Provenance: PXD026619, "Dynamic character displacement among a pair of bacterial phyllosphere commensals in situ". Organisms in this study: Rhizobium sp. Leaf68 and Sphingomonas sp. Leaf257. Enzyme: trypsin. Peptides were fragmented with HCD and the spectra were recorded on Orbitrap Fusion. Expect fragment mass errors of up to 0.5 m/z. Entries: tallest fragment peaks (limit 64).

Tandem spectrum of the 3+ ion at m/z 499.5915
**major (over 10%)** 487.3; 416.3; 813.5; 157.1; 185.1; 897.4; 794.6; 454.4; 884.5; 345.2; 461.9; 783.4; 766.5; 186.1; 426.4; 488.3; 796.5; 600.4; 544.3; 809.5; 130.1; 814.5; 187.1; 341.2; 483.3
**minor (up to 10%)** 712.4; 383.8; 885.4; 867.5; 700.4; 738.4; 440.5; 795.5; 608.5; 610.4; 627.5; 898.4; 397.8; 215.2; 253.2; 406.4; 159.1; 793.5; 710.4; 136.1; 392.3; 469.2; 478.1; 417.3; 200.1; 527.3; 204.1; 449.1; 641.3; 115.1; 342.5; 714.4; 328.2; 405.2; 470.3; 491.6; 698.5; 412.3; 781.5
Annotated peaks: 345.2 y_3+ +LRG | 416.3 y_4+ +A | 487.3 y_5+ +A | 600.4 y_6+ +I | 714.4 y_7+ +N | 461.9 y_13+++ | 115.1 b_2+ +GG | 341.2 b_4+ +PE | 478.1 b_5+ +H | 641.3 b_6+ +Y | 712.4 b_7+ +A | 783.4 b_8+ +A | 392.3 b_8++ | 897.4 b_9+ +N | 449.1 b_9++ | 215.2 y_2-NH3+ | 328.2 y_3-NH3+ | 136.1 imm. Y | 417.3 y_4+ isotope | 488.3 y_5+ isotope | 898.4 b_9+ isotope
Sequence: GGPEHYAANIAALRG - 0.99
Calculated monoisotopic mass: 1495.7532 Da
Error: -0.3 ppm
Bonds covered: 10 of 14
From protein: Ribulose-phosphate 3-epimerase (rpe, A0A147HTB2)
Neutral mass: 1495.753 Da
Order not fixed by the main ion series: P3-E4, L13-G15